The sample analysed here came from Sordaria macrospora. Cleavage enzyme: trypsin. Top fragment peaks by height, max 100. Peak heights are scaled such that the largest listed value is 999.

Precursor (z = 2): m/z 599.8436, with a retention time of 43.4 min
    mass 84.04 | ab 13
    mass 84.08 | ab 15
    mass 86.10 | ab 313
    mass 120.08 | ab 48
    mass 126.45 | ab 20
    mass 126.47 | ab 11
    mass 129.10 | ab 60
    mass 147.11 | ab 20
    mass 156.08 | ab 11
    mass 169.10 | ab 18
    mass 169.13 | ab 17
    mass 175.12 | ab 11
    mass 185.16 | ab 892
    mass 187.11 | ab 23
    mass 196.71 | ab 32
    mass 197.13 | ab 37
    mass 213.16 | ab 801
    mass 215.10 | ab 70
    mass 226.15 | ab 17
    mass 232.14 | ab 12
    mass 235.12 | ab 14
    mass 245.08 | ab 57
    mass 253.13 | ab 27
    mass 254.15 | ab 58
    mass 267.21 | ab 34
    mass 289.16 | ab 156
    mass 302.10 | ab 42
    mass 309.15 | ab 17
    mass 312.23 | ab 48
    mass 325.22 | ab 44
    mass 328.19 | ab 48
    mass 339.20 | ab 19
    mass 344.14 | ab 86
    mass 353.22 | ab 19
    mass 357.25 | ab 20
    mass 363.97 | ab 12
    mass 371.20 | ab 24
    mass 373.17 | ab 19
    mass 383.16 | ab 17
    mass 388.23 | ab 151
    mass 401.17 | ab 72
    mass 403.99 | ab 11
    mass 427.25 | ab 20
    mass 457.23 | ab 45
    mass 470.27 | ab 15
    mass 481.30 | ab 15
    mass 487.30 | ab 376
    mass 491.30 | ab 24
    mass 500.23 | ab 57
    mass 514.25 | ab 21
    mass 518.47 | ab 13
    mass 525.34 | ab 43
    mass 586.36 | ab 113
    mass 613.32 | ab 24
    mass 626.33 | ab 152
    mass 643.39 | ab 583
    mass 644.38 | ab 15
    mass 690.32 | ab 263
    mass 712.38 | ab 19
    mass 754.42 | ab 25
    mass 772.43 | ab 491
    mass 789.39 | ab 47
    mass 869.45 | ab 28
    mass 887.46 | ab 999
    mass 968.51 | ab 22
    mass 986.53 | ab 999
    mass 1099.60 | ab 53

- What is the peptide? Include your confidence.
  VLVDEGVVVGRG (99%)

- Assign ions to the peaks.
  887.46: y9
986.53: y10
185.16: a2
213.16: b2
643.39: y7
772.43: y8
487.30: y5
86.10: imm. L/I
289.16: y3
388.23: y4
586.36: y6
344.14: int(VDE)
401.17: int(VDEG)
215.10: int(VD)
245.08: int(DE)
1099.60: y11
312.23: b3
328.19: int(LVD)
457.23: int(LVDE)
302.10: int(DEG)
869.45: y9-H2O
754.42: y8-H2O
371.20: y4-NH3
613.32: b6
187.11: int(VD-CO)
968.51: y10-H2O
427.25: b4
712.38: b7
470.27: y5-NH3
84.04: imm. E-H2O
232.14: y2